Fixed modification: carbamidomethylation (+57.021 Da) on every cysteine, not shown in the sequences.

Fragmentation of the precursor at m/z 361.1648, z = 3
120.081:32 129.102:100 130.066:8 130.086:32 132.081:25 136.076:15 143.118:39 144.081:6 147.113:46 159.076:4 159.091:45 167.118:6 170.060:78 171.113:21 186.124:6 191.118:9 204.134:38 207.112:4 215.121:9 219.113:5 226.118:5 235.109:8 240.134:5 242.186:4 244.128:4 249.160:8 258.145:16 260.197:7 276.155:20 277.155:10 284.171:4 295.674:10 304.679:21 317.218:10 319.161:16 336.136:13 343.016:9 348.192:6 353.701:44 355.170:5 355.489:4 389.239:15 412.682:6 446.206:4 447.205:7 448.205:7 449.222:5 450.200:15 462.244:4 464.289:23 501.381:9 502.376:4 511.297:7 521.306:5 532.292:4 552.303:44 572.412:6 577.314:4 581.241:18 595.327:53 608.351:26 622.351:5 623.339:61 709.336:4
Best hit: WADKMMDGK (0.99)
PTMs: none
Molecular formula: C46H72N12O14S2
Theoretical neutral mass: 1080.4732 Da
Error: -0.6 ppm
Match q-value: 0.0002
Organism: Dicentrarchus labrax
Fragment matches: y1-H2O 129.102, y1-NH3 130.086, y1 147.113, immonium W 159.091, y2-H2O 186.124, y2 204.134, y3 319.161, y6^2 355.170, p-NH3^3 355.489, y7^2 412.682, internal-ADKM 446.206, y8^2 448.205, y4 450.200, y5 581.241, y6 709.336

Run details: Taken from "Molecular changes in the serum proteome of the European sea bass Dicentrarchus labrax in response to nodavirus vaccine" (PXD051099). The sample is from Dicentrarchus labrax. Recorded for this sample: material: blood serum. Peptides were produced with trypsin as the protease. Spectra were acquired on Orbitrap Exploris 480.